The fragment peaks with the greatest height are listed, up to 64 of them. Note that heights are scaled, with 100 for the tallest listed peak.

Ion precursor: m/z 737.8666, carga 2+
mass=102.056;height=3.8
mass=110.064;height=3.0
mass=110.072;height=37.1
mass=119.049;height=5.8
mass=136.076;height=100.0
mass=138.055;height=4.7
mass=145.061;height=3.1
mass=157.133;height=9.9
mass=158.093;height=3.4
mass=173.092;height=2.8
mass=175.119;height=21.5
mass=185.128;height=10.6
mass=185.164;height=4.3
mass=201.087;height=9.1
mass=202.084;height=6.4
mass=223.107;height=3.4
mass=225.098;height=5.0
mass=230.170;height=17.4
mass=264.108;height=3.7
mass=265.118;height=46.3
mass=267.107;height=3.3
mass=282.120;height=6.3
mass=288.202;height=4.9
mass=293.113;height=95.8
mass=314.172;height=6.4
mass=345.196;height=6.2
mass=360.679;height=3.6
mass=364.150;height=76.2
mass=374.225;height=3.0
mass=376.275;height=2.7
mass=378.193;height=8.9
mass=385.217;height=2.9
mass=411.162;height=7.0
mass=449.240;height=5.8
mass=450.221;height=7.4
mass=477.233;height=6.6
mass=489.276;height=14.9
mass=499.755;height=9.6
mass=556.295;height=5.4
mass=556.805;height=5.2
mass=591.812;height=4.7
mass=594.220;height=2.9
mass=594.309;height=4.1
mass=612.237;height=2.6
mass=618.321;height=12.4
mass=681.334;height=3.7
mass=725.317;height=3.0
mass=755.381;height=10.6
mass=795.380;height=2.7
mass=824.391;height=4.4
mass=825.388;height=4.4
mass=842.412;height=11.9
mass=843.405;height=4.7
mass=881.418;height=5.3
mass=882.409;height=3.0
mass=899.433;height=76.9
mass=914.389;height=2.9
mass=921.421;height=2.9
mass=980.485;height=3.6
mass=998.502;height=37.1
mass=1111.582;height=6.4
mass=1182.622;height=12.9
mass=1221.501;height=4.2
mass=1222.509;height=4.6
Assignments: 175.119 [y1], 288.202 [y2], 489.276 [y4], 618.321 [y5], 755.381 [y6], 378.193 [y6++], 842.412 [y7], 899.433 [y8], 450.221 [y8++], 998.502 [y9], 499.755 [y9++], 1111.582 [y10], 556.295 [y10++], 1182.622 [y11], 591.812 [y11++], 293.113 [b2], 364.150 [b3], 477.233 [b4], 158.093 [y1-NH3], 385.217 [y3-NH3], 825.388 [y7-NH3], 881.418 [y8-H2O], 882.409 [y8-NH3], 980.485 [y9-H2O], 265.118 [a2], 449.240 [a4], 145.061 [int GS], 157.133 [int AL-CO], 173.092 [int EA-CO], 185.128 [int AL], 201.087 [int EA], 202.084 [int SN], 225.098 [int SH], 264.108 [int GSH-H2O], 267.107 [int HE], 282.120 [int GSH], 314.172 [int EAL], 411.162 [int GSHE], 102.056 [imm. E], 110.072 [imm. H], 136.076 [imm. Y]
Best hit: YEALVGSHESNIR
Assignment confidence: confident, 99%
Molecular formula: C63H99N19O22; Calculated monoisotopic mass: 1473.7212 Da; Error: -1.7 ppm; Explained intensity: 88%; Cleavages seen: 10 of 12; Species: Canis lupus

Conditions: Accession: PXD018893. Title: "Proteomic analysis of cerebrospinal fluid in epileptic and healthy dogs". The sample was obtained from Canis lupus familiaris. Experimental condition: material: cerebrospinal fluid. Proteins were proteolysed with trypsin. The mass spectrometer was Q Exactive Plus.